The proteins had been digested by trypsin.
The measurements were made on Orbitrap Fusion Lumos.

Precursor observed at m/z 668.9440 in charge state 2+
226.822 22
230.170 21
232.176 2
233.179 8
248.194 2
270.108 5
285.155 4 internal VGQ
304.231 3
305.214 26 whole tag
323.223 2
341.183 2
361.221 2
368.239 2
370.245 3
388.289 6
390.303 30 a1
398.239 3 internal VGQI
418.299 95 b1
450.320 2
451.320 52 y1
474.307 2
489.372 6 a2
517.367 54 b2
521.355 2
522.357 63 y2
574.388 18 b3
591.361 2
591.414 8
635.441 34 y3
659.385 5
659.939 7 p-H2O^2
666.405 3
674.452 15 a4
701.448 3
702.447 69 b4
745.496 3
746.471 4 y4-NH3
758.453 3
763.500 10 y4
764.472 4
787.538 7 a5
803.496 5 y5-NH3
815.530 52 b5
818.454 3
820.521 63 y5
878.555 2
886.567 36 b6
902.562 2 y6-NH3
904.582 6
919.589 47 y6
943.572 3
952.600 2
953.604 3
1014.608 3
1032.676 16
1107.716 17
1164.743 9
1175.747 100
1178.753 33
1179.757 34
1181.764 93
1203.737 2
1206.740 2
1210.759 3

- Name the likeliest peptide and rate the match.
  [TMTpro]-LVGQIAK[TMTpro]
Match probability: 0.99

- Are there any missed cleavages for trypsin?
  Zero missed sites.

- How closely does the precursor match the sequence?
  The m/z calculates to 668.9440, so the error is -0.1 ppm.

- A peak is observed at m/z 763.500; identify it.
  m/z 763.500 represents y4, namely the last 4 residues (QIAK), charge 1+.